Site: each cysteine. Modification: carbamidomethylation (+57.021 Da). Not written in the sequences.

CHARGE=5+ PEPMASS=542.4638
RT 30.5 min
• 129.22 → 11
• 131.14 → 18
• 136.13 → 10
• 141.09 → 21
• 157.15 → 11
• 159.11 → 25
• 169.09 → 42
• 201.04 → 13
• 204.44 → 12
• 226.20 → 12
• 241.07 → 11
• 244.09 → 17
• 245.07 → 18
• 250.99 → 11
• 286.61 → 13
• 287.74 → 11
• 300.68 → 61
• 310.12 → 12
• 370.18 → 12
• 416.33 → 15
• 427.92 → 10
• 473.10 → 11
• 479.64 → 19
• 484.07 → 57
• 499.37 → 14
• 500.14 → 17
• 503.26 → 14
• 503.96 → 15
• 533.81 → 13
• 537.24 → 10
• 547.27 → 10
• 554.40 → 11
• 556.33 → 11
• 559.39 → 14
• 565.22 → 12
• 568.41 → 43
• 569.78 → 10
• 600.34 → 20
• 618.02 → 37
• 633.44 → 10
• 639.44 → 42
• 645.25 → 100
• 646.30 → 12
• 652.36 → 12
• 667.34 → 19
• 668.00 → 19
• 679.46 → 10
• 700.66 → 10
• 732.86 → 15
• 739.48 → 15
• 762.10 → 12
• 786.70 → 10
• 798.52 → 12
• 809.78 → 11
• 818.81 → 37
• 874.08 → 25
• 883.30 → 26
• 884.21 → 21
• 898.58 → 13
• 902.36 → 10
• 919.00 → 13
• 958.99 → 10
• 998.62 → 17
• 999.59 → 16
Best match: GTPASCTTPAENGMVVHTQTDKLHR - 99%
Mass error: +0.7 ppm
Explained intensity: 29%
Protein match: Formate dehydrogenase subunit alpha (BK022_05315, A0A1S1P3A3)
Residues: 75-99
Organism: Methylorubrum extorquens
Neutral mass: 2707.283 Da
Order not fixed by the main ion series: G1-T2, P3-T8, P9-A10, E11-G13, M14-V15, T18-R25
Fragment matches: 131.14: a2, 141.09: b2-H2O, 159.11: b2, 556.33: b6-H2O, 568.41: y9 2+, 618.02: y10 2+, 645.25: y17 3+, 732.86: y12 2+, 818.81: y14 2+ or y22 3+, 883.30: y15 2+, 998.62: y8

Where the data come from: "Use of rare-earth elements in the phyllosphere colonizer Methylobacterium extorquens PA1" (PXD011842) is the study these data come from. This sample is of Methylorubrum extorquens PA1 origin. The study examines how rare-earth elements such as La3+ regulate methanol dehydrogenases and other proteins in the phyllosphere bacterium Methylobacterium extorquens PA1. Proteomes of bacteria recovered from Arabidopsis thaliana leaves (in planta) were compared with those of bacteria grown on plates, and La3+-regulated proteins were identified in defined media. Recorded for this sample: strain: PA1; material: bacterial cells. Digestion enzyme: trypsin. Note that the data were acquired on Orbitrap Fusion with HCD fragmentation. Expect fragment mass errors of up to 0.5 m/z.